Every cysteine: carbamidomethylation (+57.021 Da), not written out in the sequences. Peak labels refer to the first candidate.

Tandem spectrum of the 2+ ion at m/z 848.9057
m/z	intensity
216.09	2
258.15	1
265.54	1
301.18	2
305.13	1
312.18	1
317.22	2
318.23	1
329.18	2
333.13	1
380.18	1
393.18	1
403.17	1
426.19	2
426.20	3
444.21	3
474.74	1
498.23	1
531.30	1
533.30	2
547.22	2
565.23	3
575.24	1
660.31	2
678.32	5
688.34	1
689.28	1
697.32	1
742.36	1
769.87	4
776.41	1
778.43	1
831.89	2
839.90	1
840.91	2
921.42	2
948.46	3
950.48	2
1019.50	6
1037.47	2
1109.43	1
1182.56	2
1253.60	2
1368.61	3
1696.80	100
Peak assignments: y3 +GLK at 317.22; y5 +TD at 533.30; y7 +KD at 776.41; y9 +GD at 948.46; y9++ at 474.74; y10 +A at 1019.50; y11 +Y at 1182.56; y12 +A at 1253.60; y13 +D at 1368.61; y15++ +GI at 769.87; b3 +SAG at 216.09; b4 +I at 329.18; b5 +D at 444.21; b7 +AY at 678.32; b5-H2O at 426.20; b7-H2O at 660.31; a4 at 301.18; precursor-H2O++ at 839.90; precursor at 1696.80
Proposed peptides:
- SAGIDAYAGDKDTDGLK | 99%
Modifications: none
Chemical formula: C71H113N19O29
Calculated monoisotopic mass: 1695.7952 Da
Explained intensity: 79%
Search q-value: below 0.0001
From protein: Putative transcription activator protein HfaB (hfaB, P27343)
Residues: 173-189
Observed mass: 1695.797 Da
Stretches of unproven order: S1-A2, G9-D10, K11-D12, T13-D14, G15-K17

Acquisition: Sampled organism(s): Caulobacter vibrioides NA1000. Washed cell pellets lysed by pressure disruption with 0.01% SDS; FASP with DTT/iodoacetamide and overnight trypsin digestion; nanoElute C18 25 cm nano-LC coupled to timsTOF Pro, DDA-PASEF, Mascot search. Experimental condition: strain: NA1000; material: whole cells. The digestion used trypsin. The peptides were measured on timsTOF Pro.